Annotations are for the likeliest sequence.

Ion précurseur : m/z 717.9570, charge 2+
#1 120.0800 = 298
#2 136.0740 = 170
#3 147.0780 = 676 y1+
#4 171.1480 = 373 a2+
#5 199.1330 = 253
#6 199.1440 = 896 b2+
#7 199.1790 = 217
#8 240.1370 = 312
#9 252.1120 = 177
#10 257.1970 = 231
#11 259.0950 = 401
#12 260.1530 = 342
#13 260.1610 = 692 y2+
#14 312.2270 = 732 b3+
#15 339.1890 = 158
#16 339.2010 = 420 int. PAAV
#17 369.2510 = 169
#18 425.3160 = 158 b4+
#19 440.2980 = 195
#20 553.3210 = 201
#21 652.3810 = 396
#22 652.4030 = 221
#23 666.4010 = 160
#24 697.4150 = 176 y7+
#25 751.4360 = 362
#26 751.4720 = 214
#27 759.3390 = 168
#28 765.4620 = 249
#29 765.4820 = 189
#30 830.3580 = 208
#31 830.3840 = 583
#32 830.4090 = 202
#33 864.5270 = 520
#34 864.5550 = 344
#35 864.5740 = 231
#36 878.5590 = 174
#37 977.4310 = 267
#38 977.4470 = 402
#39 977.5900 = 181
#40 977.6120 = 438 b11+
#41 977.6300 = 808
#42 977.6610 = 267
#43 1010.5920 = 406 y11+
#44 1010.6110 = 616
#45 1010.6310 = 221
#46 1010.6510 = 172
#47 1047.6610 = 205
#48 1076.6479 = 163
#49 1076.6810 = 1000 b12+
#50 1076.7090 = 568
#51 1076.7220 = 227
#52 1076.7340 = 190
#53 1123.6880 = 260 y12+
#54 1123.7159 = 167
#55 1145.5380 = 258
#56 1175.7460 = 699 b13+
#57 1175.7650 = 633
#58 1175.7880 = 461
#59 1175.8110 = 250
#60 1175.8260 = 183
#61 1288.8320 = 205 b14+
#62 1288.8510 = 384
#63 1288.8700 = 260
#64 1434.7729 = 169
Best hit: VVIIGAGKPAAVVLQ
Probability: 0.99
Molecular formula: C67H119N17O17
Error: +1.7 ppm
Bond coverage: 8 of 14
Protein match: Neutral alpha-glucosidase AB (GANAB, Q14697)
Position in protein: 892-906
Protein's organism: Homo sapiens
Measured neutral mass: 1433.899 Da

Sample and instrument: Sample species: Homo sapiens. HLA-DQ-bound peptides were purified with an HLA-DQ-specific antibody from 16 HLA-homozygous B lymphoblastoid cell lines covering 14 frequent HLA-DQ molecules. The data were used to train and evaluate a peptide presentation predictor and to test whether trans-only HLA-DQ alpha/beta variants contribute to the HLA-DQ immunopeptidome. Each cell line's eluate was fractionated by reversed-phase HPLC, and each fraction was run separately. The sample: run type: fraction series; strain: IHW09090; material: HLA-homozygous B lymphoblastoid cells; medium: RPMI with 15% fetal bovine serum and sodium pyruvate; extract: HLA-DQ-bound peptides (SPVL3 antibody affinity eluate); fraction: RP-HPLC fraction 22. Enzyme field: none; sample not digested. The instrument was TripleTOF 5600.